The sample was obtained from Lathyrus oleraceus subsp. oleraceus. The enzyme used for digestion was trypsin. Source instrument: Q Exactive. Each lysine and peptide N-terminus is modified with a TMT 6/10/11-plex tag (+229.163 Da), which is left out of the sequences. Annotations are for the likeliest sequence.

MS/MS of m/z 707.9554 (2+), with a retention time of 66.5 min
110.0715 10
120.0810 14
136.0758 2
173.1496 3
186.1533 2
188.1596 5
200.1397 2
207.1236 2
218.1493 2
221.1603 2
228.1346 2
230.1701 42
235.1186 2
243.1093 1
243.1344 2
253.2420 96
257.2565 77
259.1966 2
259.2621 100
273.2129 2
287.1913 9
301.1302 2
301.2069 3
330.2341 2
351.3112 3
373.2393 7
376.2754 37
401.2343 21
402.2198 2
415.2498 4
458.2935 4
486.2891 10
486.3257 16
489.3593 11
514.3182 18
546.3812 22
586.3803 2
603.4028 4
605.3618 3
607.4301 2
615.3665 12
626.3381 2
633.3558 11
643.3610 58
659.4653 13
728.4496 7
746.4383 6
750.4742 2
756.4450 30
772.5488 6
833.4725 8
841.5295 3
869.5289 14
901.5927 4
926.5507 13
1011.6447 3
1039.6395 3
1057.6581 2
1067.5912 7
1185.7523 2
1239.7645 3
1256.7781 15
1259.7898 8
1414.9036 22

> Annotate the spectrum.
643.36 [b4]; 230.17 [intact tag]; 376.28 [y1]; 756.45 [b5]; 1414.90 [precursor]; 546.38 [y3]; 401.23 [b2]; 514.32 [b3]; 486.33 [a3]; 869.53 [b6]; 659.47 [y4]; 926.55 [b7]; 615.37 [a4]; 489.36 [y2]; 287.19 [b1]; 373.24 [a2]; 728.45 [a5]; 772.55 [y5]; 901.59 [y6]; 841.53 [a6]; 1039.64 [b8]; 1011.64 [a8]; 259.20 [a1]; 626.34 [b4-NH3]; 330.23 [y4(2+)]

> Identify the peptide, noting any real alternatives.
GNLELLGLK (prob. 0.99)

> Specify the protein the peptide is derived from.
Convicilin (CVCA, P13915, Pisum sativum), residues 435 to 443 (shared; other genes: 3).